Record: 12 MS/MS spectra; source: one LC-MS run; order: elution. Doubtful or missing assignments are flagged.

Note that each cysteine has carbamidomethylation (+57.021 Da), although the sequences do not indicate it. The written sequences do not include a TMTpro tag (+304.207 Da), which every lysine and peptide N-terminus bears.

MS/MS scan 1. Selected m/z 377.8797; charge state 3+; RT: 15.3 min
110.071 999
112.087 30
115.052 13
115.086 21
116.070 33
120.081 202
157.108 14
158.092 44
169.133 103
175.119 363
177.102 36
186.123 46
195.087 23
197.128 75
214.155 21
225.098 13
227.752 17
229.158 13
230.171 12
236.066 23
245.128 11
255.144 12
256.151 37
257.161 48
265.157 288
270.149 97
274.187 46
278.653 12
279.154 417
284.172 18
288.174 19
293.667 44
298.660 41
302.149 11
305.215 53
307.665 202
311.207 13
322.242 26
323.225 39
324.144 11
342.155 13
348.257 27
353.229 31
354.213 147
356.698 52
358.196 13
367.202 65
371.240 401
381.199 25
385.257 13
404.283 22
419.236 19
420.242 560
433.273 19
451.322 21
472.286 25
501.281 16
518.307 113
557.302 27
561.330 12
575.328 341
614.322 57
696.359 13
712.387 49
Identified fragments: 110.071 [imm. H]; 112.087 [imm. R-NH3]; 120.081 [imm. F]; 157.108 [y1-H2O]; 158.092 [y1-NH3]; 169.133 [internal PV-CO]; 175.119 [y1]; 186.123 [y3^2]; 195.087 [internal HG]; 197.128 [internal PV]; 245.128 [internal FP]; 257.161 [y2-NH3]; 270.149 [b2-H2O^2]; 274.187 [y2]; 279.154 [b2^2]; 298.660 [b3-H2O^2]; 302.149 [internal GFP]; 305.215 [intact tag]; 307.665 [b3^2]; 342.155 [internal HGF]; 353.229 [y3-H2O]; 354.213 [y3-NH3]; 356.698 [y6^2]; 371.240 [y3]; 381.199 [b4^2]; 420.242 [b1]; 501.281 [y4-NH3]; 518.307 [y4]; 557.302 [b2]; 575.328 [y5]; 614.322 [b3]; 712.387 [y6]
Proposed peptides:
  DHGFPVR - very strong
Error: +1.4 ppm | Intensity explained: 83% | Neutral mass: 1130.617 Da

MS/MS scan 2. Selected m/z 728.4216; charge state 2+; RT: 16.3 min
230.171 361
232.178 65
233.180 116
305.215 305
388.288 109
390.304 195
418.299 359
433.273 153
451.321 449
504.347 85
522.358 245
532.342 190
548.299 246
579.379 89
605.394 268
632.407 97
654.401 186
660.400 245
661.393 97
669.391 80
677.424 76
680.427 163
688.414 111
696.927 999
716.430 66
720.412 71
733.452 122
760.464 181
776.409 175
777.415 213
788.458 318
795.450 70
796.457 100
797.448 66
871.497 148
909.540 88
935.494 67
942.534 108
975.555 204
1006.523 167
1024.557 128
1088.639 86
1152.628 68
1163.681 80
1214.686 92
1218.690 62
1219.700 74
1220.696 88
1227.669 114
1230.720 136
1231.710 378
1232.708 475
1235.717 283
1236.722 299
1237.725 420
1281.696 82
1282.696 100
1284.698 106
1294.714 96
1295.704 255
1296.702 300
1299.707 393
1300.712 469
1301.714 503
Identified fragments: 305.215 [intact tag]; 433.273 [b1]; 451.321 [y1]; 548.299 [b2]; 579.379 [y2]; 680.427 [y3]; 776.409 [b4]; 795.450 [y4]
Proposed peptides:
  QDIDTQK - strong
Error: +4.1 ppm | Intensity explained: 13% | Neutral mass: 1454.829 Da

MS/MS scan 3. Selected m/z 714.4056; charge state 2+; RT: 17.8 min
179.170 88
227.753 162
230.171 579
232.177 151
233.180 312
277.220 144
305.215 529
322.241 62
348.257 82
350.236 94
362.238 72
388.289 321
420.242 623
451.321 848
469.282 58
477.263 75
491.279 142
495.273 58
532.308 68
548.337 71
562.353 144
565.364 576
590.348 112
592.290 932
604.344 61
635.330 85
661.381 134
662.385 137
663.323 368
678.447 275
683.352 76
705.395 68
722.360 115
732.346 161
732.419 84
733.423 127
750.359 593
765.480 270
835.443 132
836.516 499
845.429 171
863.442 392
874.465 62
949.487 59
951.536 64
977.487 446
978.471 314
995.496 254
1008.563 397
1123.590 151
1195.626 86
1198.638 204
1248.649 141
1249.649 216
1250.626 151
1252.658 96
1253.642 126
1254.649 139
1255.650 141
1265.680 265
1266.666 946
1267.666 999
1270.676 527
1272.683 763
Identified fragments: 305.215 [intact tag]; 420.242 [b1]; 451.321 [y1]; 477.263 [b2]; 548.337 [y2-NH3]; 565.364 [y2]; 592.290 [b3]; 635.330 [a4]; 663.323 [b4]; 678.447 [y3]; 705.395 [precursor-H2O^2]; 722.360 [a5]; 732.346 [b5-H2O]; 750.359 [b5]; 765.480 [y4]; 835.443 [a6]; 836.516 [y5]; 845.429 [b6-H2O]; 863.442 [b6]; 949.487 [a7]; 951.536 [y6]; 977.487 [b7]; 1008.563 [y7]
Proposed peptides:
  DGDASLNK - very strong
Error: +3.7 ppm | Intensity explained: 47% | Neutral mass: 1426.797 Da

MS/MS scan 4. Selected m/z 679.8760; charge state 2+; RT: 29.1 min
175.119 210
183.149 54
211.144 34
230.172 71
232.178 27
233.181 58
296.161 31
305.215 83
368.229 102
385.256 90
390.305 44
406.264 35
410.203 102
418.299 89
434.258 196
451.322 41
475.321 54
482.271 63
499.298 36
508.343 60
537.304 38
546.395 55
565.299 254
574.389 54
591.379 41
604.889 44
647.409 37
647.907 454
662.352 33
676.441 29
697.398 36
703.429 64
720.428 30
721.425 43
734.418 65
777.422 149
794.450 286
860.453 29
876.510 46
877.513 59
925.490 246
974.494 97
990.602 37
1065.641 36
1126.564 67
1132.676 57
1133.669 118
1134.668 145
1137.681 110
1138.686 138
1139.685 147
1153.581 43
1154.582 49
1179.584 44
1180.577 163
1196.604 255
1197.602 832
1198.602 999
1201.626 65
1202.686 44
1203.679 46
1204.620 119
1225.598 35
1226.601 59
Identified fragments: 175.119 [y1]; 296.161 [internal PPT]; 305.215 [intact tag]; 368.229 [y3-NH3]; 385.256 [y3]; 406.264 [a1]; 410.203 [internal PPTN]; 434.258 [b1]; 482.271 [y4-NH3]; 499.298 [y4]; 537.304 [a2]; 565.299 [b2]; 662.352 [b3]; 697.398 [y6]; 777.422 [y7-NH3]; 794.450 [y7]; 860.453 [b5]; 925.490 [y8]; 974.494 [b6]
Proposed peptides:
  EMPPTNPIR - very strong
Error: +1.9 ppm | Intensity explained: 29% | Neutral mass: 1357.737 Da

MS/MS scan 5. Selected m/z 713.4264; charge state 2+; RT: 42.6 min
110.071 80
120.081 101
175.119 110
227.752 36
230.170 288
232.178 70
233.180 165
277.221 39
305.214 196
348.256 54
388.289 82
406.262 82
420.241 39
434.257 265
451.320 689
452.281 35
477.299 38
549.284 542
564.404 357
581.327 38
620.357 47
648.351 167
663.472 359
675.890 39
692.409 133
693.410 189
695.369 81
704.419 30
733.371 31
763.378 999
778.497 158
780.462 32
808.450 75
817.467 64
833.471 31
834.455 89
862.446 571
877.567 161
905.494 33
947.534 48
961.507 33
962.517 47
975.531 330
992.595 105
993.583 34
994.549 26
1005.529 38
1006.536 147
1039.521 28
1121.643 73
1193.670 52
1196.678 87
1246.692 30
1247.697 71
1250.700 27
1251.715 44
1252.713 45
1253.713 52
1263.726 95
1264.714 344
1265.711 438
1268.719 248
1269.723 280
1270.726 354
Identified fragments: 305.214 [intact tag]; 406.262 [a1]; 434.257 [b1]; 451.320 [y1]; 549.284 [b2]; 564.404 [y2]; 620.357 [a3]; 648.351 [b3]; 663.472 [y3]; 704.419 [precursor-H2O^2]; 763.378 [b4]; 778.497 [y4]; 834.455 [a5]; 862.446 [b5]; 877.567 [y5]; 947.534 [a6]; 975.531 [b6]; 992.595 [y6]
Proposed peptides:
  EDVDVLK - very strong
Error: +0.7 ppm | Intensity explained: 54% | Neutral mass: 1424.838 Da

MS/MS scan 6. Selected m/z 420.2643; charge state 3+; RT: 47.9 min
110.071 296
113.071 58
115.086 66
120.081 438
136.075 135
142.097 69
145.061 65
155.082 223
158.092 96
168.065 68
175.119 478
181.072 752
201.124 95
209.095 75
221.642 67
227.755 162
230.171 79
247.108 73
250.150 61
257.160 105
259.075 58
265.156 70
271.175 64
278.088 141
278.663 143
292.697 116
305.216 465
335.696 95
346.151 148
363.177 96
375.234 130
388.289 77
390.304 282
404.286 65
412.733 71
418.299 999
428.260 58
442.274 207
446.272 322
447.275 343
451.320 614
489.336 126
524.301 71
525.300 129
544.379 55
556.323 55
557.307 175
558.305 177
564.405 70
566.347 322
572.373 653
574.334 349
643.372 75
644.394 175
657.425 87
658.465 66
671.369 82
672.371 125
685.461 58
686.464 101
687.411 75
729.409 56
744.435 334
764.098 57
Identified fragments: 158.092 [y1-NH3]; 175.119 [y1]; 257.160 [y2-NH3]; 278.663 [y5-H2O^2]; 305.216 [intact tag]; 335.696 [y6-NH3^2]; 375.234 [y3]; 390.304 [a1]; 412.733 [y8-NH3^2]; 418.299 [b1]; 428.260 [y4-H2O]; 446.272 [y4]; 544.379 [a3]; 556.323 [y5-H2O]; 557.307 [y5-NH3]; 572.373 [b3]; 574.334 [y5]; 685.461 [b4]; 687.411 [y6]; 744.435 [y7]
Proposed peptides:
  LPGLQATVR - very strong
Error: -1.5 ppm | Intensity explained: 43% | Neutral mass: 1257.771 Da

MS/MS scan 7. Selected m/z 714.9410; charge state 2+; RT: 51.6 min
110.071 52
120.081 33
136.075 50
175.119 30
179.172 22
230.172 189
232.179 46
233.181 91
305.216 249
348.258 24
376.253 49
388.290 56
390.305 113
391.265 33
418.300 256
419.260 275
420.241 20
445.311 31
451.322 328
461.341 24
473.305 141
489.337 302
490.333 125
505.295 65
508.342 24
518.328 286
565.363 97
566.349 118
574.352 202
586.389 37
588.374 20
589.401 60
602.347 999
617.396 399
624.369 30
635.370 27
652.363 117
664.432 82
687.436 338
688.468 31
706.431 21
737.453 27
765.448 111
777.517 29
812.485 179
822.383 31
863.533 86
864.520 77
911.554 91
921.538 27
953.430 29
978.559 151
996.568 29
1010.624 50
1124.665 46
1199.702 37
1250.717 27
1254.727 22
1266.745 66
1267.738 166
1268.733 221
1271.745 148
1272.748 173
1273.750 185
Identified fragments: 120.081 [imm. F]; 305.216 [intact tag]; 348.258 [a1]; 376.253 [b1]; 451.322 [y1]; 490.333 [y2-H2O]; 505.295 [b2]; 508.342 [y2]; 565.363 [y3]; 624.369 [a3]; 652.363 [b3]; 664.432 [y4]; 706.431 [precursor-NH3^2]; 737.453 [a4]; 765.448 [b4]; 777.517 [y5]; 864.520 [b5]; 921.538 [b6]; 978.559 [b7]
Proposed peptides:
  AEFIVGGK - very strong
Error: +2.9 ppm | Intensity explained: 22% | Neutral mass: 1427.867 Da

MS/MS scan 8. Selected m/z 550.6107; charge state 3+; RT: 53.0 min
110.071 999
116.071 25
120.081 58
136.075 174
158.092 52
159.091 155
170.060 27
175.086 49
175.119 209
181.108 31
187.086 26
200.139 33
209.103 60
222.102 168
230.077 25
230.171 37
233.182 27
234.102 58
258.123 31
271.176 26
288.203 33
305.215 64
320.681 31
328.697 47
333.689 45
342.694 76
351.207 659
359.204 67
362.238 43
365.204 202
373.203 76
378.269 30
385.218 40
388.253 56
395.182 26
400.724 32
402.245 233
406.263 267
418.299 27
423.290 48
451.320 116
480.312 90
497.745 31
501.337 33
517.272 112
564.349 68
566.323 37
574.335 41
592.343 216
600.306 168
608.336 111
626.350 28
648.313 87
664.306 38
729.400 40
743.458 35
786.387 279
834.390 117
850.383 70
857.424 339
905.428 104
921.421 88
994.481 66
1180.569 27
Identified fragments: 110.071 [imm. H]; 158.092 [y1-NH3]; 159.091 [imm. W]; 175.119 [y1]; 181.108 [internal HA-CO]; 209.103 [internal HA]; 230.077 [internal DN]; 258.123 [internal AW]; 271.176 [y2-NH3]; 288.203 [y2]; 305.215 [intact tag]; 365.204 [b3^2]; 378.269 [a1]; 385.218 [y3-NH3]; 395.182 [internal WHA]; 400.724 [b4^2]; 402.245 [y3]; 406.263 [b1]; 517.272 [y4]; 564.349 [a2]; 574.335 [b2-H2O]; 592.343 [b2]; 600.306 [y5-CH4SO]; 664.306 [y5]; 729.400 [b3]; 786.387 [y6-CH4SO]; 850.383 [y6]; 857.424 [y7-CH4SO]; 921.421 [y7]; 994.481 [y8-CH4SO]; 1180.569 [y9-CH4SO]
Proposed peptides:
  TWHAWM(ox)DNIR - very strong
Error: -0.1 ppm | Intensity explained: 61% | Neutral mass: 1648.810 Da

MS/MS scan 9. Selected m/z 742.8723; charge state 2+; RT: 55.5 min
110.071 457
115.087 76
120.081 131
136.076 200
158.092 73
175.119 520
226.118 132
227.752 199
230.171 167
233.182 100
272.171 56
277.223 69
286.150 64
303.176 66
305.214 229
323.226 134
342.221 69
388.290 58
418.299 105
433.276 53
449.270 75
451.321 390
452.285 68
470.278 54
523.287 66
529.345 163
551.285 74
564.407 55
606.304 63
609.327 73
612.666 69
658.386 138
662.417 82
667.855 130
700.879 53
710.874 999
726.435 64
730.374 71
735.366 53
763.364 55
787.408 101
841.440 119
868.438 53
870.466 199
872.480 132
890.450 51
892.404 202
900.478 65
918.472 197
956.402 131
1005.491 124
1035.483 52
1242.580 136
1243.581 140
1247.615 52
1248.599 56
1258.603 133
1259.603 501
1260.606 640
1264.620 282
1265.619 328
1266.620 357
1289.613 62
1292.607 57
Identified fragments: 158.092 [y1-NH3]; 175.119 [y1]; 286.150 [y2-NH3]; 303.176 [y2]; 305.214 [intact tag]; 529.345 [y4]; 658.386 [y5]; 710.874 [precursor-CH4SO^2]; 763.364 [b4-CH4SO]; 892.404 [b5-CH4SO]; 918.472 [y7]; 956.402 [b5]; 1005.491 [b6-CH4SO]; 1292.607 [b8-H2O]
Proposed peptides:
  M(ox)DMEEIIQR - moderate
  MDM(ox)EEIIQR - very weak
Too few site-determining ions to place the modification firmly.
Neutral mass: 1483.730 Da

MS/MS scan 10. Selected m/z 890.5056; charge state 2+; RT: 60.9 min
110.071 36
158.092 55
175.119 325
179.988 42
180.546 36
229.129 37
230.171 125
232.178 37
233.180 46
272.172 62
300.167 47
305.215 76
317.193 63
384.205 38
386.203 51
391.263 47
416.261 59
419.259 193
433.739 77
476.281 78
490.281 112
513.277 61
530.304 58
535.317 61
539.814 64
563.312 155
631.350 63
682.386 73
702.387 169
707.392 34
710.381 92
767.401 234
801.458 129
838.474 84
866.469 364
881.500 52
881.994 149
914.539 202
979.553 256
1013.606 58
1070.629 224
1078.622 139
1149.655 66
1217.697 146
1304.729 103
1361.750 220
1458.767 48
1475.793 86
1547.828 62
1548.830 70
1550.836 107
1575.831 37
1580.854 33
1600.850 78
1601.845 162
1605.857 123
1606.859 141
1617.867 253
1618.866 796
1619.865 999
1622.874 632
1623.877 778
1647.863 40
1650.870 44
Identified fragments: 158.092 [y1-NH3]; 175.119 [y1]; 229.129 [y2-NH3]; 300.167 [y3-NH3]; 305.215 [intact tag]; 317.193 [y3]; 386.203 [internal VATN]; 391.263 [a1]; 416.261 [y4]; 419.259 [b1]; 476.281 [b2]; 513.277 [y5-NH3]; 530.304 [y5]; 535.317 [a3]; 563.312 [b3]; 631.350 [y6]; 682.386 [a4]; 702.387 [y7]; 710.381 [b4]; 767.401 [b5]; 801.458 [y8]; 838.474 [a6]; 866.469 [b6]; 881.500 [precursor-H2O^2]; 881.994 [precursor-NH3^2]; 914.539 [y9]; 979.553 [b7]; 1013.606 [y10]; 1070.629 [y11]; 1078.622 [b8]; 1149.655 [b9]; 1217.697 [y12]; 1304.729 [y13]; 1361.750 [y14]
Proposed peptides:
  NGSFGVLVATNVAAR - very strong
Error: +0.2 ppm | Intensity explained: 45% | Neutral mass: 1778.997 Da

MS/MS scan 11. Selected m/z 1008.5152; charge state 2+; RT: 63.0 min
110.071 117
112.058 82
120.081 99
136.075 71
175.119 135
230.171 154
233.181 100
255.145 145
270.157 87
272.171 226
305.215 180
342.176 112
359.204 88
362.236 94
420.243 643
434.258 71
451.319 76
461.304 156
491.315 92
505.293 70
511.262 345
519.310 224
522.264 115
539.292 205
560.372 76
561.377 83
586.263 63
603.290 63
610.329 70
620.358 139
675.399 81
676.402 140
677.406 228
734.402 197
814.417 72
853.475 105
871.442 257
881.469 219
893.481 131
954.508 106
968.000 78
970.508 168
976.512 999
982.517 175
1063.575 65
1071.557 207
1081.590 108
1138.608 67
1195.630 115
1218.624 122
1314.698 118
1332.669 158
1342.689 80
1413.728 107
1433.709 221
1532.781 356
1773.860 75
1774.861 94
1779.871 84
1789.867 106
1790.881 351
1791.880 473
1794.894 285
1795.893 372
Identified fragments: 120.081 [imm. F]; 175.119 [y1]; 255.145 [y2-NH3]; 272.171 [y2]; 305.215 [intact tag]; 342.176 [y3-NH3]; 359.204 [y3]; 420.243 [b1]; 491.315 [a2]; 519.310 [b2]; 539.292 [y5-CH4SO]; 586.263 [y5-NH3]; 603.290 [y5]; 610.329 [y6-CH4SO]; 620.358 [b3]; 734.402 [b4]; 814.417 [y8-CH4SO]; 853.475 [a5]; 871.442 [y9-CH4SO]; 881.469 [b5]; 970.508 [y10-CH4SO]; 976.512 [precursor-CH4SO^2]; 982.517 [b6]; 1063.575 [b7-H2O]; 1071.557 [y11-CH4SO]; 1081.590 [b7]; 1138.608 [b8]; 1195.630 [b9]; 1218.624 [y12-CH4SO]; 1314.698 [a10]; 1332.669 [y13-CH4SO]; 1342.689 [b10]; 1413.728 [b11]; 1433.709 [y14-CH4SO]; 1532.781 [y15-CH4SO]
Proposed peptides:
  DVTNFTVGGFAPM(ox)SPR - very strong
Error: +2.6 ppm | Intensity explained: 60% | Neutral mass: 2015.016 Da

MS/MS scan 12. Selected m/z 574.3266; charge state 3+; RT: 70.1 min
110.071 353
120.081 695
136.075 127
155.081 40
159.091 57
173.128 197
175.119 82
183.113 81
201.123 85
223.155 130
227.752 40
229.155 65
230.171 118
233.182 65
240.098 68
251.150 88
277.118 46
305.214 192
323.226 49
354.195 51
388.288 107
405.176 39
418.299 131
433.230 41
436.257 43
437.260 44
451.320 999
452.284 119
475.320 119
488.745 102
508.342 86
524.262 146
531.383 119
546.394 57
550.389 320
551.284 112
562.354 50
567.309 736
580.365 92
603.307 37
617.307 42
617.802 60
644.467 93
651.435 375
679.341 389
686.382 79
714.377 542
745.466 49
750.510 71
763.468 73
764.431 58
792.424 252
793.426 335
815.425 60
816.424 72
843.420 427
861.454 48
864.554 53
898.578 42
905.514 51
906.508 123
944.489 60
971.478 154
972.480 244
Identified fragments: 120.081 [imm. F]; 173.128 [internal VT-CO]; 183.113 [internal VT-H2O]; 201.123 [internal VT]; 277.118 [internal FE]; 305.214 [intact tag]; 405.176 [internal FEQ]; 451.320 [y1]; 452.284 [b1]; 550.389 [y2]; 567.309 [b2]; 651.435 [y3]; 686.382 [a3]; 714.377 [b3]; 750.510 [y4]; 815.425 [a4]; 843.420 [b4]; 971.478 [b5]
Proposed peptides:
  FDFEQVTVK - strong
Error: -6.6 ppm | Intensity explained: 53% | Neutral mass: 1719.958 Da

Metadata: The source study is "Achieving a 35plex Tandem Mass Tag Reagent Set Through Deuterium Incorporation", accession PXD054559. Species of origin: Homo sapiens. Experimental condition: material: cells. The protease here was trypsin. These are HCD spectra.